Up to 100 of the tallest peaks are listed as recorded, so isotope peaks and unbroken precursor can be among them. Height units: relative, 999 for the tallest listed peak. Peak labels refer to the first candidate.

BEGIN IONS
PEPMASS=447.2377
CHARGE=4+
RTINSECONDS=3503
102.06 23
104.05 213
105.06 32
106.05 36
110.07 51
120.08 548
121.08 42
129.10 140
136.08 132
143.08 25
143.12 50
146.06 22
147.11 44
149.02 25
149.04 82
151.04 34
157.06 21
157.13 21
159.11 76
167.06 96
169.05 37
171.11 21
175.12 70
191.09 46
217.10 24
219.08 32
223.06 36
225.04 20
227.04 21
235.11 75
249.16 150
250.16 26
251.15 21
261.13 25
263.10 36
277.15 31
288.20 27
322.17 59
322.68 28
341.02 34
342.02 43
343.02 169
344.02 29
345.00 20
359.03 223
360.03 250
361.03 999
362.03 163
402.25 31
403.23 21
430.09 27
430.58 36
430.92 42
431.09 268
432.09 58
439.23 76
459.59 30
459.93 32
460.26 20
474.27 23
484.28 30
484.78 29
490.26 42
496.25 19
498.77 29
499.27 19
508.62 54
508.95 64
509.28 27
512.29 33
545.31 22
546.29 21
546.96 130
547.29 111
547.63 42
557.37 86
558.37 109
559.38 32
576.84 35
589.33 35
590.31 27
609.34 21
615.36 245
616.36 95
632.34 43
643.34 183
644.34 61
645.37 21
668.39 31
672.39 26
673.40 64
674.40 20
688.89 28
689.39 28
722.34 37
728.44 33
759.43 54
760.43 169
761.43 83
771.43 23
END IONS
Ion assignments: 175.12 is y1 +R | 288.20 is y2 +L | 546.29 is y4 +EE | 643.34 is y5 +P | 322.17 is y5²⁺ | 771.43 is y6 +K | 484.28 is y8²⁺ +PV | 576.84 is y10²⁺ +GK | 645.37 is y11²⁺ +H | 430.58 is y11³⁺ | 688.89 is y12²⁺ +S | 459.59 is y12³⁺ | 508.62 is y13³⁺ +F | 546.96 is y14³⁺ +D | 263.10 is b2 +FD | 235.11 is a2 | 102.06 is imm. E | 110.07 is imm. H | 120.08 is imm. F | 121.08 is imm. F M+1 | 322.68 is y5²⁺ M+1 | 430.92 is y11³⁺ M+1 | 459.93 is y12³⁺ M+1 | 484.78 is y8²⁺ M+1 | 508.95 is y13³⁺ M+1 | 509.28 is y13³⁺ M+2 | 547.29 is y14³⁺ M+1 | 547.63 is y14³⁺ M+2 | 644.34 is y5 M+1 | 689.39 is y12²⁺ M+1
Peptide: FDFSHGKPVKPEELR 99%
Mods: none
Calculated mass: 1784.9210 Da
Precursor error: +0.4 ppm
Matched intensity: 27%
Backbone bonds with an ion: 11 of 14
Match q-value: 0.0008
Measured neutral mass: 1784.922 Da

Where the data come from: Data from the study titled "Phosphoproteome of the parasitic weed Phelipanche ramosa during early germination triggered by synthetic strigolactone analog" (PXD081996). Phenol protein extraction with phosphatase inhibitors, SP3 trypsin digestion, TiO2 phosphopeptide enrichment; nanoLC (PepMap Neo C18, 120 min gradient) on Orbitrap Exploris 240, data-dependent HCD, label-free. Protease used: trypsin. Note that the data were acquired on Orbitrap Exploris 240 with HCD fragmentation.